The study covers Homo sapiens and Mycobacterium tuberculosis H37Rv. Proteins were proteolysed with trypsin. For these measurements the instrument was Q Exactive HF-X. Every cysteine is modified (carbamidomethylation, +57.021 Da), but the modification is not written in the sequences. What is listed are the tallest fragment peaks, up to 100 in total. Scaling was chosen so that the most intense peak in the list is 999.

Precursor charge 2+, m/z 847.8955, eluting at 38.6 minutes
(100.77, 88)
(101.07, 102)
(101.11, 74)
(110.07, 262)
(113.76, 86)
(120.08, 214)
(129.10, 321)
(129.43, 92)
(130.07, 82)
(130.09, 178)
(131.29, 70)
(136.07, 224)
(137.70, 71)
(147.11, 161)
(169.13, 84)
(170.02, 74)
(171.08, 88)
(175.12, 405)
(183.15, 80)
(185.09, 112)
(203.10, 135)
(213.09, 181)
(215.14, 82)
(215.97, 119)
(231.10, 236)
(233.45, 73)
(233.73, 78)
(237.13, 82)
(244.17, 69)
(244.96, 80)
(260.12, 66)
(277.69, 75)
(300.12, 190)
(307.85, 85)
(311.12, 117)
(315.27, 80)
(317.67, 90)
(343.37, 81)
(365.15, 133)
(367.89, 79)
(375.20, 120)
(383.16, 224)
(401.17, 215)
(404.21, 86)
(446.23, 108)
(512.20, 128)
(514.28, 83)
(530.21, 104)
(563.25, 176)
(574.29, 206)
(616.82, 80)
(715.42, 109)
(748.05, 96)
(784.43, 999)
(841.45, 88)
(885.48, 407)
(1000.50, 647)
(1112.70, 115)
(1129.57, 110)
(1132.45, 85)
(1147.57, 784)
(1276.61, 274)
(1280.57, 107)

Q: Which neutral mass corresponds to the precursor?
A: 1693.776 Da = 2 × (m/z − 1.00728).

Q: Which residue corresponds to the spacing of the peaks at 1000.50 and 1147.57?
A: The step is 147.07; phenylalanine (F) has residue mass 147.07 and matches it.

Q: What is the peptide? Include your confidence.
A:
* ETSTEFDTPIGAAAER (prob. 99%)

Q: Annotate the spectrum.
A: y8 at 784.43, y11 at 1147.57, y10 at 1000.50, y9 at 885.48, y1 at 175.12, y12 at 1276.61, b2 at 231.10, b4-H2O at 401.17, imm. F at 120.08, y6 at 574.29, b3-H2O at 300.12, b2-H2O at 213.09, a2 at 203.10, y3 at 375.20, y11-H2O at 1129.57, y4 at 446.23, b5-H2O at 530.21

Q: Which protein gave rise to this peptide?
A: Probable chromosome partitioning protein ParA (parA, Q1LVD4, Mycobacterium tuberculosis), residues 51 to 66.

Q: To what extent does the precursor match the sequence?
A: The mass error is -1.8 ppm, as the calculated m/z is 847.8970.

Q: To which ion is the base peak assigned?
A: The peak at m/z 784.43 is y8: the last 8 residues (PIGAAAER), charge 1+.

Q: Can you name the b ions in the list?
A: b2.